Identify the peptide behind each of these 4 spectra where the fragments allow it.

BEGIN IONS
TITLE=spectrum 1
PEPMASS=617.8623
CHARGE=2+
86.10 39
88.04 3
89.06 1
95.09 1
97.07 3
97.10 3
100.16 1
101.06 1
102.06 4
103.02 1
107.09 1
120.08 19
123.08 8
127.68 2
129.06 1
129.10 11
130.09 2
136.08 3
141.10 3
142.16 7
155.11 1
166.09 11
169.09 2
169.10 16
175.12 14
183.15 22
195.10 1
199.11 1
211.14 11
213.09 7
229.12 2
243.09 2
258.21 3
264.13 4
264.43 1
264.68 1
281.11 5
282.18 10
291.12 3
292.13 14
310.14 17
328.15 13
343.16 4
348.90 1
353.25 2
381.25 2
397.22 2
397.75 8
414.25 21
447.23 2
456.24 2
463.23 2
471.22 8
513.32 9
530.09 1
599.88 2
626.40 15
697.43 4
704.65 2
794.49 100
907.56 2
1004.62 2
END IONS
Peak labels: none made
Putative peptide: not identified

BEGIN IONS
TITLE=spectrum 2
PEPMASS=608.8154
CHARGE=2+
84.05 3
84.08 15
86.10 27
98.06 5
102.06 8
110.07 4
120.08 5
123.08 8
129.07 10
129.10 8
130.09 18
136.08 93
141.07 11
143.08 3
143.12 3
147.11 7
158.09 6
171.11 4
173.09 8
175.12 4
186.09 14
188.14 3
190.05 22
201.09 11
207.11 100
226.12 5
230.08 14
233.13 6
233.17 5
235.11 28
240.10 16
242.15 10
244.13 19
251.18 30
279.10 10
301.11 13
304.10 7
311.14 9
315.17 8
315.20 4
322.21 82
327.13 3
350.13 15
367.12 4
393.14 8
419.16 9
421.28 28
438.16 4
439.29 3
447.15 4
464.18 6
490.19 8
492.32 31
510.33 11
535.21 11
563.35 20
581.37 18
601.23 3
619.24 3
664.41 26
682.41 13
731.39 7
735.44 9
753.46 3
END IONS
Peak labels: none made
Putative peptide: no reliable match

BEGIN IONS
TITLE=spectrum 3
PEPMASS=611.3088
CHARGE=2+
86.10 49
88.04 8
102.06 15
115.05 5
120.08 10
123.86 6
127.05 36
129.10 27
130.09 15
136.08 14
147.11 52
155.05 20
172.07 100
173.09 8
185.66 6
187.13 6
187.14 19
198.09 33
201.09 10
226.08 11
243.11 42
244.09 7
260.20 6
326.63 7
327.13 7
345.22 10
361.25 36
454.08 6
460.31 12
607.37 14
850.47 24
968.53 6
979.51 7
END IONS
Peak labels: none made
Putative peptide: no peptide assigned

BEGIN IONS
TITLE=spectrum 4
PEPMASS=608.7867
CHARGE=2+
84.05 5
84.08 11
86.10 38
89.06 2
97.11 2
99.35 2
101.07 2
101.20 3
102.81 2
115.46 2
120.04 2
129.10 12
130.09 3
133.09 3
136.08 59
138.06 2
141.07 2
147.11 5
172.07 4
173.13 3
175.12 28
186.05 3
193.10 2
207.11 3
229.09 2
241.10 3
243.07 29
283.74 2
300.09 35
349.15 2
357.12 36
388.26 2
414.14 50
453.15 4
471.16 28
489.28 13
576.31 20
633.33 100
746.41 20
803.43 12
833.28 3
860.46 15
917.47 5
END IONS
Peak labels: none made
Putative peptide: none found

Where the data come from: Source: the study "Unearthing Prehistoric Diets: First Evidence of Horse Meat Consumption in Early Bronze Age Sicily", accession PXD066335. Sampled organism(s): Homo sapiens. Organic residues scraped from Early Bronze Age (Castelluccian) pottery sherds from a Sicilian hilltop ritual site were analysed by paleoproteomics and lipid GC-MS to identify foods processed in the vessels. A subset of 25 sherds selected by vessel type and context was extracted for proteins and analysed by LC-MS/MS with searches for ancient protein modifications, alongside procedural blanks. Proteins were cut into peptides with trypsin. Mass spectrometer: Q Exactive Plus. Where isotope peaks gave a fragment's charge, it was converted to its singly charged m/z.